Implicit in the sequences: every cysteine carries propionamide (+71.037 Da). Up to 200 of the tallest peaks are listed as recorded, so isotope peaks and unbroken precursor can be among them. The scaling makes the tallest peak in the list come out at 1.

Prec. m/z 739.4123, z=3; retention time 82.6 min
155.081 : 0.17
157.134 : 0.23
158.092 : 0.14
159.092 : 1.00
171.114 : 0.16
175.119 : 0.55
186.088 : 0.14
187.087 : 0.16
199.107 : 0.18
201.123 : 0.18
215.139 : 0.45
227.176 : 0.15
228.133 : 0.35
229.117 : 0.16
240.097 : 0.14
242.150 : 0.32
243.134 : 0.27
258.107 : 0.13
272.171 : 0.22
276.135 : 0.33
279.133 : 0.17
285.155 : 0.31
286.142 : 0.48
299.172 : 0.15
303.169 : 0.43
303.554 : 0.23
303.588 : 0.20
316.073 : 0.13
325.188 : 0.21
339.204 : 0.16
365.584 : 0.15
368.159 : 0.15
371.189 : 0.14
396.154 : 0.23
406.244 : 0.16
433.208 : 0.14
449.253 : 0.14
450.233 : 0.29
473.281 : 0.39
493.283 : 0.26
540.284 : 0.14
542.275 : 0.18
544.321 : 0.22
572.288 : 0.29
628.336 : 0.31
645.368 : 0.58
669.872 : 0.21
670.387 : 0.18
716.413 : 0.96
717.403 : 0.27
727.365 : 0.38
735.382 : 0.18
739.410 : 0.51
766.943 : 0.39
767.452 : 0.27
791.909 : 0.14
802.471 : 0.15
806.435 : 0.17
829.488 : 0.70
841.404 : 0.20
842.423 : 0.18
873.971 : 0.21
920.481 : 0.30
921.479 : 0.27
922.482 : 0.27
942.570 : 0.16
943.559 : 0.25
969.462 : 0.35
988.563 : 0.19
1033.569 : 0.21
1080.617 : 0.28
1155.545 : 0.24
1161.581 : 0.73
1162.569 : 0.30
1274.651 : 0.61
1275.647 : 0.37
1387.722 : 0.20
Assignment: KLDELQEFSAIILATAGLQR
Confidence in the match: probable
Molecular formula: C99H166N26O31
Backbone bonds with an ion: 8 of 19
Precursor neutral mass: 2215.215 Da
Order not shown by the fragments: K1-A10, G17-Q19
Matched peaks: 175.119 (y1) | 473.281 (y4) | 544.321 (y5) | 645.368 (y6) | 716.413 (y7) | 829.488 (y8) | 942.570 (y9) | 1161.581 (b10) | 1274.651 (b11) | 158.092 (y1-NH3) | 628.336 (y6-NH3) | 406.244 (y8-H2O 2+) | 339.204 (b3-H2O) | 572.288 (b10-H2O 2+) | 739.410 (p 3+) | 242.150 (internal AGL) | 299.172 (internal GLQ) | 371.189 (internal ELQ) | 1275.647 (b11 iso1)

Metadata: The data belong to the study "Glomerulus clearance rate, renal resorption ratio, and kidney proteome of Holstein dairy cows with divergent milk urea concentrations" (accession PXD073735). Sample: Bos taurus. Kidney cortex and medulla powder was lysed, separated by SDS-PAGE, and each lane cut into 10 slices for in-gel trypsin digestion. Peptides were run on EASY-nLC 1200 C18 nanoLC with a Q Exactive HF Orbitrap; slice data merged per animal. Sample details: strain: German Holstein; material: kidney cortex and medulla; medium: total mixed ration, 15% crude protein. For digestion, trypsin was used. Instrument: Q Exactive HF.